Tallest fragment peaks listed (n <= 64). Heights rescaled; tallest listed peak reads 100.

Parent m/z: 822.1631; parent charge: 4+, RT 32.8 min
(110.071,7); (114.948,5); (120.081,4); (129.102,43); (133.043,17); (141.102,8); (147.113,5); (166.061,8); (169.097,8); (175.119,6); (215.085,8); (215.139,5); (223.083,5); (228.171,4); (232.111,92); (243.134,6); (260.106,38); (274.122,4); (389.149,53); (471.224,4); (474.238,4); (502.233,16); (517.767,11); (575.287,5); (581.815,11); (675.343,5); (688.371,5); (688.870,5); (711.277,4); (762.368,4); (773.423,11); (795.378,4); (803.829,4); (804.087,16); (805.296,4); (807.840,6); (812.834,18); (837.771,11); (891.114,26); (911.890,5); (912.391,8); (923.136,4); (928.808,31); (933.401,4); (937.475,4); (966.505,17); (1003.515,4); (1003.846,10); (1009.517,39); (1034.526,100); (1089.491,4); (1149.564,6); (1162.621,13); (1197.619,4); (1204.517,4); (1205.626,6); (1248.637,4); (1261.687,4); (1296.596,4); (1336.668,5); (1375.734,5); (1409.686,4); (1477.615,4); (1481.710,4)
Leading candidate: C(cam)VEILC(cam)TPPRVENGDGINVKPVYKENER (99%)
Molecular formula: C140H229N41O46S2
Intensity explained: 71%
Backbone bonds with an ion: 14 of 27
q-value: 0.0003
Source protein: Complement factor H (Cfh, P06909)
Position in protein: 205-232
Neutral mass: 3284.623 Da
Identified fragments: 133.043 (a1); 175.119 (y1); 215.139 (int EI-CO); 228.171 (int VK); 232.111 (a2); 243.134 (int EI); 260.106 (b2); 274.122 (int LC(cam)); 389.149 (b3); 474.238 (a4); 502.233 (b4); 517.767 (y8 2+); 581.815 (y9 2+); 675.343 (y5); 688.371 (y11 2+); 688.870 (y11 2+ iso1); 773.423 (y13 2+); 804.087 (y21 3+); 837.771 (y22 3+); 891.114 (y23 3+); 928.808 (y24 3+); 937.475 (y7); 966.505 (y25 3+); 1009.517 (y26 3+); 1034.526 (y8); 1162.621 (y9); 1205.626 (y21 2+); 1261.687 (y10); 1375.734 (y11)

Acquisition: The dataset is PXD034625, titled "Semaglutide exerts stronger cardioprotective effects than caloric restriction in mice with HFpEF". This sample is of Mus musculus origin. Experimental condition: material: blood plasma. Enzymatic digestion was performed using trypsin. The peptide ions were fragmented by HCD.